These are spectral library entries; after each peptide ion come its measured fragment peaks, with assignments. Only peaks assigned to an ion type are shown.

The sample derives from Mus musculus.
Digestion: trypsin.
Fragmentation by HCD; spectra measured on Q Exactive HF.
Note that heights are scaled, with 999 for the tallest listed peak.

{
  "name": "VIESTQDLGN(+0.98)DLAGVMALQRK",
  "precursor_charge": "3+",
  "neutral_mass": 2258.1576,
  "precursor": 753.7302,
  "mz": [185.165,213.160,1024.012,959.494,801.420,687.365,129.103,902.529,147.113,743.904,973.567,1015.012,746.439,1373.724,915.974,865.441,856.942,130.086,102.055,615.395,1086.654,101.072],
  "int": [999,435,430,373,303,286,283,280,252,248,209,186,181,177,175,171,145,142,123,118,114,103],
  "ion": ["a2","b2","y19++","y18++","y15++","y13++","y1-H2O","y8","y1","y14++","y9","y19-H2O++","y6","y13","y17++","y16++","y16-NH3++","y1-NH3","immonium E","y5","y10","immonium Q"]
}
Estimated probability: 0.95